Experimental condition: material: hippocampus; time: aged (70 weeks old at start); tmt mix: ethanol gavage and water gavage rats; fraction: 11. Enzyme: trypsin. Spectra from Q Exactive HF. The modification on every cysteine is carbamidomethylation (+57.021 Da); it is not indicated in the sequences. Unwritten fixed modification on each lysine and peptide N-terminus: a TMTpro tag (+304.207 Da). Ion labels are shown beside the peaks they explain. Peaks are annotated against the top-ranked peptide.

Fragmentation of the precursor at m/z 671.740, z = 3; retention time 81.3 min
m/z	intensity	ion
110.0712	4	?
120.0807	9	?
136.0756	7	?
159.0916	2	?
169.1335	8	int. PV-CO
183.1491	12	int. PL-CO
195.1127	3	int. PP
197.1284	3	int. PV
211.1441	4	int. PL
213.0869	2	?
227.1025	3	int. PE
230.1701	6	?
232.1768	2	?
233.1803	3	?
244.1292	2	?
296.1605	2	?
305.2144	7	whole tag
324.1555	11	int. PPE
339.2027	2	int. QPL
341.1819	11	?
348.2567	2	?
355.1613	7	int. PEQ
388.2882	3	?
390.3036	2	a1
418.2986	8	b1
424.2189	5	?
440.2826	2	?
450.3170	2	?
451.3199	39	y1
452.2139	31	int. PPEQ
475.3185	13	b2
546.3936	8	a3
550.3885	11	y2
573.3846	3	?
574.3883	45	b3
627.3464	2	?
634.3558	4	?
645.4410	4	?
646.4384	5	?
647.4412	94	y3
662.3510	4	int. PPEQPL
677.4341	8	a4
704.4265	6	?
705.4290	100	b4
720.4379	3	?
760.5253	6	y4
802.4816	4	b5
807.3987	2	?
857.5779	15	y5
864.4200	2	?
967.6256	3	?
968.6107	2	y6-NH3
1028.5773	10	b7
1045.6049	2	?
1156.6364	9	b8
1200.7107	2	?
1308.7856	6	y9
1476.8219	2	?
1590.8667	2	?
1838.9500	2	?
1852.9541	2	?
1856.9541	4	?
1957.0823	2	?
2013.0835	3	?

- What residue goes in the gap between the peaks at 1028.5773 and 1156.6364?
  The peaks are 128.0591 apart, matching glutamine (Q) with residue mass 128.0586.

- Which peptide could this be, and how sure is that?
  LGVMPPEQPLPVK
Confidence: near certain

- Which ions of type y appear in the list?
  y1, y2, y3, y4, y5 and y9.